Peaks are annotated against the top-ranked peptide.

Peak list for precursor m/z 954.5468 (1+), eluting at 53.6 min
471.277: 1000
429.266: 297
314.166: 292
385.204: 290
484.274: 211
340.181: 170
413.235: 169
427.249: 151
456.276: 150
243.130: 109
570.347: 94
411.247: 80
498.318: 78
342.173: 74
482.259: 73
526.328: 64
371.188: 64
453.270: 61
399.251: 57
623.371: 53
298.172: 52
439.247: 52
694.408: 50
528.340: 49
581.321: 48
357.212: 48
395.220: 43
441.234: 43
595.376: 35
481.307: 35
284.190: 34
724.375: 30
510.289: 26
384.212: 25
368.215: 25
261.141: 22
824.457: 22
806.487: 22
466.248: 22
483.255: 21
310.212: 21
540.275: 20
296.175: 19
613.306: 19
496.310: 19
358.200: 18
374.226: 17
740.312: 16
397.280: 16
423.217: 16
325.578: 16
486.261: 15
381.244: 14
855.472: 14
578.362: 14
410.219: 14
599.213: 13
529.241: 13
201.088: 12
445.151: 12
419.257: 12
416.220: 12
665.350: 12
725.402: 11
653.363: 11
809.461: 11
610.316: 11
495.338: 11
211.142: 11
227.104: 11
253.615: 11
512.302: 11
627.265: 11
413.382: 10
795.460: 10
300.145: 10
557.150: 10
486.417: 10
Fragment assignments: 201.088: b2; 211.142: int. PI; 243.130: y2-H2O; 261.141: y2; 284.190: int. LAV; 310.212: int. VPI; 314.166: b3; 340.181: int. PIE; 357.212: a4; 374.226: y3; 381.244: int. LAVP; 385.204: b4; 413.235: int. ELAV; 439.247: int. VPIE; 453.270: y4-H2O; 456.276: a5; 471.277: y4; 484.274: b5; 570.347: y5; 581.321: b6; 623.371: y6-H2O; 694.408: b7
Best match: AELAVPIEL, almost certain
Chemical formula: C44H75N9O14; Calculated mass: 953.5433 Da; Precursor mass error: -4.0 ppm; Intensity explained: 62%; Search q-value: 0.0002; From protein: Cullin-7 (CUL7, Q14999); Protein's organism: Homo sapiens

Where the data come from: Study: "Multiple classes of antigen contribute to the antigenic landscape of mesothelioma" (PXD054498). Sample source (organism): Homo sapiens. Sample details: material: pleural effusion cells; clinical group: epithelioid malignant pleural mesothelioma; extract: HLA class I peptides (W6/32 immunoprecipitation). The spectra come from peptides that were not subjected to protease digestion. Tandem mass spectra were obtained on Bruker Daltonics timsTOF series.